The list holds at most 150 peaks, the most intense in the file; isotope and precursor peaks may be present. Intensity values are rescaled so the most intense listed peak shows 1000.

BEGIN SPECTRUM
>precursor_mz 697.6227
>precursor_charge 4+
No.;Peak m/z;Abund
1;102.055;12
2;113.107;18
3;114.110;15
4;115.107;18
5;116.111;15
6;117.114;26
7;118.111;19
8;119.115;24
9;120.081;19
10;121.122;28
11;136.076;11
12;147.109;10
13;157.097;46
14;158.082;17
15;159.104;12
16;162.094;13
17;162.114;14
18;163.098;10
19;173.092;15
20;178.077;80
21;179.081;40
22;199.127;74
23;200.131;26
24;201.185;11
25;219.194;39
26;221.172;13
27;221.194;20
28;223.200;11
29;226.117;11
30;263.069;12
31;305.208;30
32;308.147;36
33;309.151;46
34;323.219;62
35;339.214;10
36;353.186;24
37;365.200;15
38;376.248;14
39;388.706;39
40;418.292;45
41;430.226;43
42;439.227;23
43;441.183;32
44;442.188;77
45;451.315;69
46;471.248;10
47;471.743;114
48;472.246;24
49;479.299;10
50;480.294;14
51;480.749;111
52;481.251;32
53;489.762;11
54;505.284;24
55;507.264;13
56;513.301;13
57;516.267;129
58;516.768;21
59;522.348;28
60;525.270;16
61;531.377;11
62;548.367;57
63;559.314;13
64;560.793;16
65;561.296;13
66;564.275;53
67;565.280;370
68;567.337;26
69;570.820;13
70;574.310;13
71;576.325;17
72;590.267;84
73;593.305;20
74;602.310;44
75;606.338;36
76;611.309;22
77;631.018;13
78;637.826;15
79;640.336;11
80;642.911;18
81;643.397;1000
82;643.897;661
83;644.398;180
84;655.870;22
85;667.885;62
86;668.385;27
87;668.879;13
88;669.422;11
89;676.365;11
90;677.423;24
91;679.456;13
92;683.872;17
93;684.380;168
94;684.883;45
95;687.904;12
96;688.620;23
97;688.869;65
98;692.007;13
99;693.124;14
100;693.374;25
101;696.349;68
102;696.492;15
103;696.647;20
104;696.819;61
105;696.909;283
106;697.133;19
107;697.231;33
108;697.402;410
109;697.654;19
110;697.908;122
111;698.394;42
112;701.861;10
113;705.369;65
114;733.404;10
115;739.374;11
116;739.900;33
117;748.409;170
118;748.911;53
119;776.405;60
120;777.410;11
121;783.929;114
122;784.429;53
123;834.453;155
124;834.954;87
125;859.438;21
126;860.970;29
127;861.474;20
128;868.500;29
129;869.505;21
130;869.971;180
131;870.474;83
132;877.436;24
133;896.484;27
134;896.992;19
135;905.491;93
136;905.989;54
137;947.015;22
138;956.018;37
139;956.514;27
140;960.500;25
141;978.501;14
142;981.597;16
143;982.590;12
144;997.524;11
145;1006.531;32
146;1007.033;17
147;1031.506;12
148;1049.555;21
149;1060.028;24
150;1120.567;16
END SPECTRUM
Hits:
* [iTRAQ8plex]-AQ[Deamidated]AEATTAATAQGVADREAFAK[iTRAQ8plex] (confidence 98%)
Mods: an iTRAQ 8-plex tag on the N-terminus, deamidation on Q2 and an iTRAQ 8-plex tag on K22 | Error: -1.5 ppm | Backbone bonds with an ion: 19 of 21 | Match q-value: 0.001 | Species: Phaeodactylum tricornutum | Precursor neutral mass: 2786.462 Da | Order not shown by the fragments: R17-A19
Ions assigned: 869.971 [y14++]; 748.409 [y11++]; 684.380 [y10++]; 834.453 [y13++]; 783.929 [y12++]; 905.491 [y15++]; 834.954 [y13++ 13C]; 870.474 [y14++ 13C]; 451.315 [y1]; 705.369 [b4]; 776.405 [b5]; 905.989 [y15++ 13C]; 748.911 [y11++ 13C]; 784.429 [y12++ 13C]; 684.883 [y10++ 13C]; 956.018 [y16++]; 606.338 [y8++]; 739.900 [y11-NH3++]; 1006.531 [y17++]; 860.970 [y14-H2O++]; 522.348 [y2]; 121.122 [reporter ion]; 896.484 [y15-H2O++]; 956.514 [y16++ 13C]; 117.114 [reporter ion]; 693.374 [prec-NH3++++]; 960.500 [b7-H2O]; 1060.028 [b19++]; 119.115 [reporter ion]; 505.284 [b2]; 655.870 [y9++]; 947.015 [y16-H2O++]; 859.438 [b6-H2O]; 1049.555 [b8]; 861.474 [y14-H2O++ 13C]; 896.992 [y15-H2O++ 13C]; 118.111 [reporter ion]; 113.107 [reporter ion]; 115.107 [reporter ion]; 576.325 [b3]; 1007.033 [y17++ 13C]; 1120.567 [b9]; 114.110 [reporter ion]; 116.111 [reporter ion]; 978.501 [b7]; 693.124 [prec-H2O++++]; 376.248 [b1]; 513.301 [y6++]; 570.820 [y7++]; 102.055 [immonium E]; 777.410 [b5 13C]; 669.422 [y3]; 997.524 [y17-H2O++]

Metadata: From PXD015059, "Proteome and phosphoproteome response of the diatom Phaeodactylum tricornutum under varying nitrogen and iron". The biological source of the sample is Phaeodactylum tricornutum. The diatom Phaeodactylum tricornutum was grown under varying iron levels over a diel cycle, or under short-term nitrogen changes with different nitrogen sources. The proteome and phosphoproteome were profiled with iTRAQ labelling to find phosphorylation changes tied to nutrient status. Sample details: material: cells. Cleavage enzyme: trypsin. Measured on LTQ Orbitrap Velos.